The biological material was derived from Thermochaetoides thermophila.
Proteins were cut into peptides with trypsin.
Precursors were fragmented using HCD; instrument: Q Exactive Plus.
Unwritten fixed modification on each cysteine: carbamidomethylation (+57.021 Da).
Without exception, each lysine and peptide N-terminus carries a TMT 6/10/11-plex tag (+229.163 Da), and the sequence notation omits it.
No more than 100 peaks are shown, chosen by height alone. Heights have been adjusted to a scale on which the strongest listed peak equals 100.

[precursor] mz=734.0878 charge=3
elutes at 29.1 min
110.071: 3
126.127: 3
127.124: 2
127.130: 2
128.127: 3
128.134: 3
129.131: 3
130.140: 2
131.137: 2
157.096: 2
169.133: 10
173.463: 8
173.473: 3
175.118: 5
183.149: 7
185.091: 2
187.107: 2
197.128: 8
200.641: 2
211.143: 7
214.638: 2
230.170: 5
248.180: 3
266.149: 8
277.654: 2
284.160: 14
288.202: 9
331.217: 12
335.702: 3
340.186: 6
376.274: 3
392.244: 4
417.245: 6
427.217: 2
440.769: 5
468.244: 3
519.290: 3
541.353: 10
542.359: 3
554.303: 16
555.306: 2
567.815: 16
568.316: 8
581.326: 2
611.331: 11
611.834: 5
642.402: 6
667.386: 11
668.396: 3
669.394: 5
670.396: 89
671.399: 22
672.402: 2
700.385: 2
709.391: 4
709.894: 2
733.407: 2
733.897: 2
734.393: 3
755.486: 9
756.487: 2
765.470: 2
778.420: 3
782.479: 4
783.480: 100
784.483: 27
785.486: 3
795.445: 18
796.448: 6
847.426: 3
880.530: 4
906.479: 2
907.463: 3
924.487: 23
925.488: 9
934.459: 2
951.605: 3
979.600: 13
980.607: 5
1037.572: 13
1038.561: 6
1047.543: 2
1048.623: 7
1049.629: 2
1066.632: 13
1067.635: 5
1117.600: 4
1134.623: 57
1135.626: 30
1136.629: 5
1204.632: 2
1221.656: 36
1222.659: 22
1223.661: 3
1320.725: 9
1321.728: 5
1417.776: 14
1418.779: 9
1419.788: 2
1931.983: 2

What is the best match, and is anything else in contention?
TPLELPVSPLEQIHEIR
Estimated confidence: 0.99

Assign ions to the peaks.
110.071	immonium H
126.127	reporter
127.124	reporter
127.130	reporter
128.127	reporter
128.134	reporter
129.131	reporter
130.140	reporter
131.137	reporter
157.096	SP-CO internal
169.133	PV-CO internal
175.118	y1
183.149	PL-CO internal
185.091	SP internal
187.107	VS internal
197.128	PV internal
211.143	PL internal
230.170	tag ion
266.149	PVS-H2O internal
277.654	y4^2
284.160	PVS internal
288.202	y2
331.217	b1
340.186	PLE internal
417.245	y3
427.217	SPLE internal
468.244	PLEQ internal
519.290	y8^2
541.353	b3
542.359	b3+i
554.303	y4
555.306	y4+i
567.815	y9^2
568.316	y9^2+i
581.326	PLEQI internal
611.331	y10^2
611.834	y10^2+i
642.402	a4
667.386	y5
668.396	y5+i
670.396	b4
671.399	b4+i
672.402	b4+2i
700.385	y12-H2O^2
709.391	y12^2
709.894	y12^2+i
755.486	a5
756.487	a5+i
765.470	b5-H2O
778.420	y6-NH3
783.480	b5
784.483	b5+i
785.486	b5+2i
795.445	y6
796.448	y6+i
880.530	b6
906.479	y7-H2O
907.463	y7-NH3
924.487	y7
925.488	y7+i
951.605	a7
979.600	b7
980.607	b7+i
1037.572	y8
1048.623	b8-H2O
1049.629	b8-H2O+i
1066.632	b8
1067.635	b8+i
1117.600	y9-NH3
1134.623	y9
1135.626	y9+i
1136.629	y9+2i
1204.632	y10-NH3
1221.656	y10
1222.659	y10+i
1223.661	y10+2i
1320.725	y11
1321.728	y11+i
1417.776	y12
1418.779	y12+i
1419.788	y12+2i

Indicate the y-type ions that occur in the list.
y1, y2, y3, y4, y5, y6, y7, y8, y9, y10, y11 and y12.

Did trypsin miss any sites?
Missed cleavages: none.

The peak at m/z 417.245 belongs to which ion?
m/z 417.245 is labelled y3, which refers to the last 3 residues (EIR), charge 1+.